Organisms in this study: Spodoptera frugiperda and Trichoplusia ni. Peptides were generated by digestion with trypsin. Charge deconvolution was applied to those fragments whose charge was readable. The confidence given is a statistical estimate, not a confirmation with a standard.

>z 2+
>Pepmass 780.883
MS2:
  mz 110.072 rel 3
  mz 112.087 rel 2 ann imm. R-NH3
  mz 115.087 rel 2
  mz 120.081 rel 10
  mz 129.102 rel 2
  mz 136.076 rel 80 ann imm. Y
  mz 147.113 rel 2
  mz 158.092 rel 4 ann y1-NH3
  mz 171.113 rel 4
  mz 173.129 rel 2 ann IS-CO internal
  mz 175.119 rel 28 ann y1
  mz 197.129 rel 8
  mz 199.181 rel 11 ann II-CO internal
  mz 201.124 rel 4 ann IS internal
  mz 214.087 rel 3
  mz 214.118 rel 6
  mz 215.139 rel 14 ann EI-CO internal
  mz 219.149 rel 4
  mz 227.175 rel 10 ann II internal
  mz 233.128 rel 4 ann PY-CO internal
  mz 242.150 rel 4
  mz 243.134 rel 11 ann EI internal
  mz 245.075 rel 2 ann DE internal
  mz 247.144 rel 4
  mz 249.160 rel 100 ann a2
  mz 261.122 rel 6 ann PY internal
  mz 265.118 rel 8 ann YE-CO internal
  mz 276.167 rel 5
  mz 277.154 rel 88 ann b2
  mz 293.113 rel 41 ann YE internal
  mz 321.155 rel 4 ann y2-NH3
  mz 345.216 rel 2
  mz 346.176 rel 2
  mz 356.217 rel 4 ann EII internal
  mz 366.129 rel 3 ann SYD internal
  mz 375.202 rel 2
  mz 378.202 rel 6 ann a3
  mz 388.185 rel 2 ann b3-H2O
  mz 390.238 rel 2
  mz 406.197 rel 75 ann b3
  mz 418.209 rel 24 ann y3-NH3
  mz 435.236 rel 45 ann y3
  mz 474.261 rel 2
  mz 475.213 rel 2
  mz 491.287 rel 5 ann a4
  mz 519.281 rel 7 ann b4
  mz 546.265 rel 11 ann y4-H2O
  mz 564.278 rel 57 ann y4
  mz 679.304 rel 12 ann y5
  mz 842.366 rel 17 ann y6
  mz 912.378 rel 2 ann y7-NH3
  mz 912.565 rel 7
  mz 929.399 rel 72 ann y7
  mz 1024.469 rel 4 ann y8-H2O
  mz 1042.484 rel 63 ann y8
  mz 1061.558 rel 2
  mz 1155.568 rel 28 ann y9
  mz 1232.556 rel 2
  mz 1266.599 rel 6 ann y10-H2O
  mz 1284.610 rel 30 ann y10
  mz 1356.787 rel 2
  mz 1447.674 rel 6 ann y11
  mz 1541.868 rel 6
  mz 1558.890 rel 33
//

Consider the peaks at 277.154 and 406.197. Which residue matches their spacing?
Here the gap is 129.043, a match for glutamate (E) with its residue mass of 129.043.

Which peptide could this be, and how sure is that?
IYEIISYDEPYR
Match probability: 99%